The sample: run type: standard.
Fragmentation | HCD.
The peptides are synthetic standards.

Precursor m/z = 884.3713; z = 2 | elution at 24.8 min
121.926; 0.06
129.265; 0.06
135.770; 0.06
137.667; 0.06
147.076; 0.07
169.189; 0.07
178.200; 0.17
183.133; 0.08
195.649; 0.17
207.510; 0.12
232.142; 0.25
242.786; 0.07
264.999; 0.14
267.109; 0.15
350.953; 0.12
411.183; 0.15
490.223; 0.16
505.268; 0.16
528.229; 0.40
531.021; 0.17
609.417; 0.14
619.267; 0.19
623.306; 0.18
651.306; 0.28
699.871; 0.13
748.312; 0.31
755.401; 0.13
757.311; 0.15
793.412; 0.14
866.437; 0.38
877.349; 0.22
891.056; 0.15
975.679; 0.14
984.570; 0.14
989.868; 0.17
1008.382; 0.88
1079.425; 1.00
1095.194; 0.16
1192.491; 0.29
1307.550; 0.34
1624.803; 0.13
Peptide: ASSSQDLAMEEEEEGR
Assignment confidence: 0.99
Intensity explained: 40%
Cleavages seen: 8 of 15
Observed mass: 1766.728 Da
Residues the ladder does not order: A1-Q5, D6-L7, G15-R16
Identified fragments:
121.926; 0.06 = ?
129.265; 0.06 = ?
135.770; 0.06 = ?
137.667; 0.06 = ?
147.076; 0.07 = ?
169.189; 0.07 = ?
178.200; 0.17 = ?
183.133; 0.08 = ?
195.649; 0.17 = ?
207.510; 0.12 = ?
232.142; 0.25 = y2
242.786; 0.07 = ?
264.999; 0.14 = ?
267.109; 0.15 = ?
350.953; 0.12 = ?
411.183; 0.15 = ?
490.223; 0.16 = y4
505.268; 0.16 = ?
528.229; 0.40 = ?
531.021; 0.17 = ?
609.417; 0.14 = ?
619.267; 0.19 = y5
623.306; 0.18 = ?
651.306; 0.28 = ?
699.871; 0.13 = ?
748.312; 0.31 = y6
755.401; 0.13 = ?
757.311; 0.15 = ?
793.412; 0.14 = ?
866.437; 0.38 = ?
877.349; 0.22 = y7
891.056; 0.15 = ?
975.679; 0.14 = ?
984.570; 0.14 = ?
989.868; 0.17 = ?
1008.382; 0.88 = y8
1079.425; 1.00 = y9
1095.194; 0.16 = ?
1192.491; 0.29 = ?
1307.550; 0.34 = y11
1624.803; 0.13 = ?